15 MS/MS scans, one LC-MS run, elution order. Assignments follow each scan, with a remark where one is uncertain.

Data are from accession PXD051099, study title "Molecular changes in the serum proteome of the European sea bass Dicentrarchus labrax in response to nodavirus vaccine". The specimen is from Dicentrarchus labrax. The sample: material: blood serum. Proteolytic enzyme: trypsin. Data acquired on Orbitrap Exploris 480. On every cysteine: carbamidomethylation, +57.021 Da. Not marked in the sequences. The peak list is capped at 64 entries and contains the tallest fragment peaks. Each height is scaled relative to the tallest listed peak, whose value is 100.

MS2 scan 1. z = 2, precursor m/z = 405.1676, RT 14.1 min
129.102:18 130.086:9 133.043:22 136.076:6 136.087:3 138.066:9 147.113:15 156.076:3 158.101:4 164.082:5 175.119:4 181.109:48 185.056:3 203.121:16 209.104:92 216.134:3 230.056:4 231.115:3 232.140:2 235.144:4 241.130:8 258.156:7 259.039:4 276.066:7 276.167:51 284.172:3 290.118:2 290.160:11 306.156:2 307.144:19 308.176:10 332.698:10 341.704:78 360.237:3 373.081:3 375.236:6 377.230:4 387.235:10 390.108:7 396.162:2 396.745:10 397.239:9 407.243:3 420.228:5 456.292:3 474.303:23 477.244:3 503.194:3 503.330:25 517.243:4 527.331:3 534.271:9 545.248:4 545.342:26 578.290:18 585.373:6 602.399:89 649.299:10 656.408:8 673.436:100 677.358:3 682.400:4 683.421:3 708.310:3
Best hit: no peptide assigned

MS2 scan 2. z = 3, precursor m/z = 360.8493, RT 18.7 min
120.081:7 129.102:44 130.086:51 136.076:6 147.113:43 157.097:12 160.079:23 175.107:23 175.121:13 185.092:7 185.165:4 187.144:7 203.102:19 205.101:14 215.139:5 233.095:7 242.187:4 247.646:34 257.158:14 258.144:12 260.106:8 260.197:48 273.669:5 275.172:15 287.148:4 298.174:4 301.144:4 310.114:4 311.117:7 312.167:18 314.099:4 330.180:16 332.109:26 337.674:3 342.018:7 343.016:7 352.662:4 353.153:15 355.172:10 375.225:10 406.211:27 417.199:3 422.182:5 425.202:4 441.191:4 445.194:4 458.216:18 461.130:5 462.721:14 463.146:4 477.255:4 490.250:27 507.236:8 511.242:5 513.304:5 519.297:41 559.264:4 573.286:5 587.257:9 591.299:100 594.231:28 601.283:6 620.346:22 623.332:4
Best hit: RWDEYRR
How sure: tentative, 40%
Other candidates: n/a
Peak labels:
175.12 → y1
247.65 → y3²⁺
623.33 → y4
312.17 → y4²⁺
462.72 → y6²⁺
458.22 → b3
587.26 → b4
477.26 → y3-NH3
441.19 → b3-NH3
559.26 → a4
355.17 → prec-NH3³⁺
136.08 → immonium Y

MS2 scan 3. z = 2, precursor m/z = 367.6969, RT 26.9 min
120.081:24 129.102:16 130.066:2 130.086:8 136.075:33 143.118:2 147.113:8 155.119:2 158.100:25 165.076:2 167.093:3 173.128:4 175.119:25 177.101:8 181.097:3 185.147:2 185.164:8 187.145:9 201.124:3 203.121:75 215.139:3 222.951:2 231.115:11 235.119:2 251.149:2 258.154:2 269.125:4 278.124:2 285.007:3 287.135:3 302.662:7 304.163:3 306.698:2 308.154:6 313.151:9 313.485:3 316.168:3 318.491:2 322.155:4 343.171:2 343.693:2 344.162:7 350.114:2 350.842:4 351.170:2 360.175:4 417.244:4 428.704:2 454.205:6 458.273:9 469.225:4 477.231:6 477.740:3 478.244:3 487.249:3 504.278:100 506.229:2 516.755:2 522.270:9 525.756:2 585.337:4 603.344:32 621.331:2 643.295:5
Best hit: no peptide assigned

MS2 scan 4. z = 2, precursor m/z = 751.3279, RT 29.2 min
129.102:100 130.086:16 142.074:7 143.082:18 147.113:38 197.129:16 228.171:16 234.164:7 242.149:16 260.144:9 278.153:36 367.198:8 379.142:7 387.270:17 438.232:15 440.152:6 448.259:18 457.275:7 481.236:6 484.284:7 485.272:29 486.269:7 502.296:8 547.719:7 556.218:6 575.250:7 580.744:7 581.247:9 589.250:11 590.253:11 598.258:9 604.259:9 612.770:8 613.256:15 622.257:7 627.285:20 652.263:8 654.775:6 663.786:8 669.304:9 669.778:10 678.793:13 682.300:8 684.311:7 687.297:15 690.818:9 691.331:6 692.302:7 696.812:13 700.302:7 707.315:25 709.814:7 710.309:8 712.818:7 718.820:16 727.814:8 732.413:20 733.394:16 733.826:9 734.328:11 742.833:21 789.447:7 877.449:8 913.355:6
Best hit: unassigned

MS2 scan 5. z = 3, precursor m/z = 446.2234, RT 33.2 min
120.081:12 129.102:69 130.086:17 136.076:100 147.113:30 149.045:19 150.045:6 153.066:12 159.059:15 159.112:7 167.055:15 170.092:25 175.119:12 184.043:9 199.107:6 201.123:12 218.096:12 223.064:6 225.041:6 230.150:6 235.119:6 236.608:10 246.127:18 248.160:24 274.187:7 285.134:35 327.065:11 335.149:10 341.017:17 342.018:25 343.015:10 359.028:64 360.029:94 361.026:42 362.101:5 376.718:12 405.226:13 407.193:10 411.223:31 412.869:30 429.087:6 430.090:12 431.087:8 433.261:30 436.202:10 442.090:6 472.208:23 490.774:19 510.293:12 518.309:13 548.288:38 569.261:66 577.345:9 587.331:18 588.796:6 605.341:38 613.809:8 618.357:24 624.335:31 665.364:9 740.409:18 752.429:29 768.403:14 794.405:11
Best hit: unidentified

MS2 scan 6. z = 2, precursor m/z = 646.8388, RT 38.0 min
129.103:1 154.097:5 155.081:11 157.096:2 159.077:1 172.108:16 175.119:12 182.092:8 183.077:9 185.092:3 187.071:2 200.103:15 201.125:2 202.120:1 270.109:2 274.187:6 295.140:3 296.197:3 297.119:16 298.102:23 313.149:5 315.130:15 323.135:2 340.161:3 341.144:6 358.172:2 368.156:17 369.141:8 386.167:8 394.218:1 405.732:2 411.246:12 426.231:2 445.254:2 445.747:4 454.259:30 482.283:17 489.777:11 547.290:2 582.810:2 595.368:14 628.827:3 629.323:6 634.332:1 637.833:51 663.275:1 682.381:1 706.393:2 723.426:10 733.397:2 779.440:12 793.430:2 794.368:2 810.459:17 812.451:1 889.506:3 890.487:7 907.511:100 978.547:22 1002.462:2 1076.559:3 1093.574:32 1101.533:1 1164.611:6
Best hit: GAADRVKESFGR
How sure: doubtful, 35%
Other candidates: GAADVRKESFGR [doubtful, 5%]
Two adjacent residues could be the other way round.
Peak labels (first sequence):
175.12 → y1
978.55 → y8
489.78 → y8²⁺
1093.57 → y9
547.29 → y9²⁺
1164.61 → y10
582.81 → y10²⁺
200.10 → b3
315.13 → b4
182.09 → b3-H2O
297.12 → b4-H2O
1101.53 → b11-NH3
172.11 → a3
637.83 → prec-H2O²⁺

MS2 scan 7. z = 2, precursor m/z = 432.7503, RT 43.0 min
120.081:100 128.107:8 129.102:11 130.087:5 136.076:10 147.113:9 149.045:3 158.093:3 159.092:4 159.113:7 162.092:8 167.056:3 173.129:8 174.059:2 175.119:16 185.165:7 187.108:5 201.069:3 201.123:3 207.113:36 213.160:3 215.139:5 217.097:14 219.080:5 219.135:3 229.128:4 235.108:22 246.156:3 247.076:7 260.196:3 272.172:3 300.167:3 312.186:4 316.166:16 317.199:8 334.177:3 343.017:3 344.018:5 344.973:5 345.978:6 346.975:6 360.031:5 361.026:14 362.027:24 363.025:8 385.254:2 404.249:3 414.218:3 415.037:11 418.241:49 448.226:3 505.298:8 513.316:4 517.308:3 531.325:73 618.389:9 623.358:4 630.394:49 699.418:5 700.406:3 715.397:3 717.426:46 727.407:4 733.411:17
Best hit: FSVLTAAR
How sure: confident, 99%
Other candidates: n/a
Molecular formula: C39H65N11O11 | Protein match: Protein Z, vitamin K-dependent plasma glycoprotein b (A0A8C4HB33) | Protein positions: 258-265
Peak labels:
175.12 → y1
246.16 → y2
418.24 → y4
531.33 → y5
630.39 → y6
717.43 → y7
235.11 → b2
334.18 → b3
158.09 → y1-NH3
229.13 → y2-NH3
300.17 → y3-NH3
513.32 → y5-H2O
699.42 → y7-H2O
700.41 → y7-NH3
217.10 → b2-H2O
316.17 → b3-H2O
207.11 → a2
159.11 → int(SV-CO)
185.17 → int(VL-CO)
187.11 → int(SV)
213.16 → int(VL)
215.14 → int(LT)
120.08 → immonium F

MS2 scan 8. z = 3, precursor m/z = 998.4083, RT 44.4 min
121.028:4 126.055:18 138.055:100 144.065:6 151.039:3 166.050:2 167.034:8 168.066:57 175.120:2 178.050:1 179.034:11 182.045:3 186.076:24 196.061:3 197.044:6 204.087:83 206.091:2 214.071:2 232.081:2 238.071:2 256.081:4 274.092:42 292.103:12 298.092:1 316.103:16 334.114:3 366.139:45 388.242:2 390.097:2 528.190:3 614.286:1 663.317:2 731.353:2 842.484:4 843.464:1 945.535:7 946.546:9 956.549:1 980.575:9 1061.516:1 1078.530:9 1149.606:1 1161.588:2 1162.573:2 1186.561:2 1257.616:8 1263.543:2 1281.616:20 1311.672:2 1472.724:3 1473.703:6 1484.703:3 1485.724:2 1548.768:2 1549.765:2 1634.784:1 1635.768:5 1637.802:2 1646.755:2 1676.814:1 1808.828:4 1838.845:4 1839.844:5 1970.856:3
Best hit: unidentified

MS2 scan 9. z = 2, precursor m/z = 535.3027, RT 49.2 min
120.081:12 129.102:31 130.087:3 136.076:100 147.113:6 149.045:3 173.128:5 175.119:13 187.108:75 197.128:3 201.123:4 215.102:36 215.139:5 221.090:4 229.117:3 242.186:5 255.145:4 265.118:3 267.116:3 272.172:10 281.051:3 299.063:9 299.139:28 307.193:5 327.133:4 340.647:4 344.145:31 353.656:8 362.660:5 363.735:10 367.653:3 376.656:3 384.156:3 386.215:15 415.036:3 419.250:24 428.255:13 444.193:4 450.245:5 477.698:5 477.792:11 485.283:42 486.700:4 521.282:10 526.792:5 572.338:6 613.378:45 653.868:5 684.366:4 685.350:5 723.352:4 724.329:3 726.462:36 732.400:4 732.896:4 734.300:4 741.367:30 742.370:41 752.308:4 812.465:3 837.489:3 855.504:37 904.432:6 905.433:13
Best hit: KEQADILPR
How sure: leaning, 75%
Other candidates: n/a
Peak labels:
175.12 → y1
272.17 → y2
812.47 → y7
685.35 → b6
255.15 → y2-NH3
526.79 → prec-NH3²⁺
Further peaks fit a co-eluting peptide: YYGYAGAFR (2+, m/z 534.25): b2 327.13, b3 384.16, y4 450.25, y5 521.28, y7 741.37, y8 904.43

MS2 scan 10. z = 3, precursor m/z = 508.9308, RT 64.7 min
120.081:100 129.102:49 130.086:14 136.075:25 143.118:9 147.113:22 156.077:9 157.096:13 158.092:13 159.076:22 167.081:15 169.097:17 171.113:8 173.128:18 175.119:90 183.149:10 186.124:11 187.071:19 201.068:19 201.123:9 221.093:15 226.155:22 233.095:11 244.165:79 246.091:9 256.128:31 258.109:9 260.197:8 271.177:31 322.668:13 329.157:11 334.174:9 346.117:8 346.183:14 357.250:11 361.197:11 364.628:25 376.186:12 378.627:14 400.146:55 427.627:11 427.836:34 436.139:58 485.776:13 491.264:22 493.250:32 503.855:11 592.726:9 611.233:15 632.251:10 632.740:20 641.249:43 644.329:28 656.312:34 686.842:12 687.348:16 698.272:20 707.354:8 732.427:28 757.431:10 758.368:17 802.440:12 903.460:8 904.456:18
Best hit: none found

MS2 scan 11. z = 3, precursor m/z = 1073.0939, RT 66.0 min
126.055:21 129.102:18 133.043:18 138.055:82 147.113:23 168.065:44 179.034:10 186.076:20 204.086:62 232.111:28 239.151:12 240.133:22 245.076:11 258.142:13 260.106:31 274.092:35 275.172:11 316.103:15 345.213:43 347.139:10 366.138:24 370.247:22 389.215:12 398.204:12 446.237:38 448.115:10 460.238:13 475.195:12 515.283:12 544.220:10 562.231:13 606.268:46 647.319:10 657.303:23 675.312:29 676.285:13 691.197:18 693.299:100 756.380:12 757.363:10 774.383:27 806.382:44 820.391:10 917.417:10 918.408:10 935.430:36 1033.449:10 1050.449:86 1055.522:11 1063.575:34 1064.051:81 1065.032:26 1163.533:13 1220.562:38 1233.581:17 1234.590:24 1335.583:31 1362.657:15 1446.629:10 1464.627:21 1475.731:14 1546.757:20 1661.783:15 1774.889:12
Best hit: no confident match

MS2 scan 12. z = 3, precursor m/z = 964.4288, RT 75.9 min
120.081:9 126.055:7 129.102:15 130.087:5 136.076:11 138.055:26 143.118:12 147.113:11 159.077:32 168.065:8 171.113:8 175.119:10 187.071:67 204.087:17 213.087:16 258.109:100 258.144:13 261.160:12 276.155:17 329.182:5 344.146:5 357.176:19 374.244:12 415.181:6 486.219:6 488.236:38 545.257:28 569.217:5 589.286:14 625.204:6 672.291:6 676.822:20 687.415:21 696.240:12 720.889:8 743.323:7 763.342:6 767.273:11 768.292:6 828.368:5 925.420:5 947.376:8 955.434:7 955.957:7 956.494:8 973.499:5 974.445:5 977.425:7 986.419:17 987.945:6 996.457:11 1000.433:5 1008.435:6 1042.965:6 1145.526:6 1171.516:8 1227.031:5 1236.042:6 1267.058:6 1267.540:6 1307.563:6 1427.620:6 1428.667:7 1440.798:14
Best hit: no reliable match

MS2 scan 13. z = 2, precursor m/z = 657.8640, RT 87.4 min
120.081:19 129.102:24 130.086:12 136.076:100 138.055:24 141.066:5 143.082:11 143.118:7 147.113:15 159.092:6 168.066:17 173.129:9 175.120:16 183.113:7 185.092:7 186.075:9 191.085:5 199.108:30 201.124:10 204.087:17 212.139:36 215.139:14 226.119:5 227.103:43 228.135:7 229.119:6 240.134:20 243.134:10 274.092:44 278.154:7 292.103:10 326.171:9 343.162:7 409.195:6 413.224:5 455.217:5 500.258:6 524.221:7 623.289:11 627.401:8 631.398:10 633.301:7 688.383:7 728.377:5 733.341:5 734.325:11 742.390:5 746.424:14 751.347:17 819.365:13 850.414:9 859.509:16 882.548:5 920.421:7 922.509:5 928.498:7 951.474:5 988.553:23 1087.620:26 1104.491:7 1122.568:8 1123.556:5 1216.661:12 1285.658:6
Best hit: unassigned

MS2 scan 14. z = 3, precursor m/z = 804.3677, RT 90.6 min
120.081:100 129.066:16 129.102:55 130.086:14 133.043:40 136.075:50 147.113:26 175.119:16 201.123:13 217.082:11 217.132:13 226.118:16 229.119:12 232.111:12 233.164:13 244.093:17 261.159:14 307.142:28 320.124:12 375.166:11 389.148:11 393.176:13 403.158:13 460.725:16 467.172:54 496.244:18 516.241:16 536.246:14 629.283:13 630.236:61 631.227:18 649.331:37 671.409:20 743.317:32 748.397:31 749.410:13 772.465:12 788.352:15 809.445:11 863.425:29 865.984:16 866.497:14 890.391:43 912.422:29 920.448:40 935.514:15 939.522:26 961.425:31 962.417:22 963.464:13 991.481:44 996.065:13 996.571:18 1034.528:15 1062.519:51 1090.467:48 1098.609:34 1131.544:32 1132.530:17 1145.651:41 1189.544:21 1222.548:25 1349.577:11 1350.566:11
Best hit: no confident match

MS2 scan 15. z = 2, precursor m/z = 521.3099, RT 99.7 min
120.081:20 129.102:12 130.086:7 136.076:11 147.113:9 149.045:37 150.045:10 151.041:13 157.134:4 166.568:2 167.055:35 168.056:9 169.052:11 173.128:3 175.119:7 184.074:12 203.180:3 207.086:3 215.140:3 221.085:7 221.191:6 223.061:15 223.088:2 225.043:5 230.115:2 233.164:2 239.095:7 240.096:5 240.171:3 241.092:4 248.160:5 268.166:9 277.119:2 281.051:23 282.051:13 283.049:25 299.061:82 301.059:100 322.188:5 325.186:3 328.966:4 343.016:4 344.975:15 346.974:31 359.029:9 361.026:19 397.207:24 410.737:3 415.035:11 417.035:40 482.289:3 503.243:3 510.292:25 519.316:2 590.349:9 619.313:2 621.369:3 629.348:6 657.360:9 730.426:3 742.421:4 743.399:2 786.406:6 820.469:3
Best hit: unidentified